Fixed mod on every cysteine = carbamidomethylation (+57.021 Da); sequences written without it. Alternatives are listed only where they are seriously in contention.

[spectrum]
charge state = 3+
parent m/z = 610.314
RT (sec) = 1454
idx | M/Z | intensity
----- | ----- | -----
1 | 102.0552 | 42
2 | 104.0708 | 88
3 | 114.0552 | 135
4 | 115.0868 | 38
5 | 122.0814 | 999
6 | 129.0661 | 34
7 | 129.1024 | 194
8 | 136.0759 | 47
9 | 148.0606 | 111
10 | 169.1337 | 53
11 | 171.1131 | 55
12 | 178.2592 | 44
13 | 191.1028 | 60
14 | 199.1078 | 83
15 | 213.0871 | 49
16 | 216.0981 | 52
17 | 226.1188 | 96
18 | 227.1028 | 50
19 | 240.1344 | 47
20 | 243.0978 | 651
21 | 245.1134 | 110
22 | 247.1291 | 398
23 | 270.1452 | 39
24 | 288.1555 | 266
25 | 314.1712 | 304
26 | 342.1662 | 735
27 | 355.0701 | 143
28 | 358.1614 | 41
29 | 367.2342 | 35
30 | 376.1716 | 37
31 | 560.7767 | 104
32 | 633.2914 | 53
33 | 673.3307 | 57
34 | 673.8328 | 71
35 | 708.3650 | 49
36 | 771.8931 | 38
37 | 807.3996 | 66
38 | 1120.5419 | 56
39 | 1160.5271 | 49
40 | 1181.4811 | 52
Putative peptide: (-17.03)-QKGGKPEPPAM(+15.99)PQPVPTA
How sure: 90%
Mods: cyclisation to pyroglutamate on the N-terminus and oxidation on M11
Theoretical neutral mass: 1827.9189 Da
Share of listed intensity explained: 14%
Bonds covered: 6 of 17
Protein match: Small ribosomal subunit protein uS3 (RPS3, P23396)
Taxon: Homo sapiens
Neutral mass: 1827.920 Da
Fragment matches: {"191.10": "y2 +TA", "288.16": "y3 +P", "240.13": "b2 +(-17.03)-QK", "708.37": "b7", "1120.54": "b11", "560.78": "b11^2", "673.33": "b13^2 +PQ", "270.15": "y3-H2O", "102.06": "imm E", "673.83": "b13^2 iso1"}

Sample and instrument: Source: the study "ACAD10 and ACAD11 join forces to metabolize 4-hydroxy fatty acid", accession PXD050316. The sample was prepared from Homo sapiens. Sample details: material: cell lysate affinity pull-down; extract: anti-HA pull-down. The digestion used Glu-C. The instrument was Orbitrap Fusion Lumos, and the fragmentation method was HCD.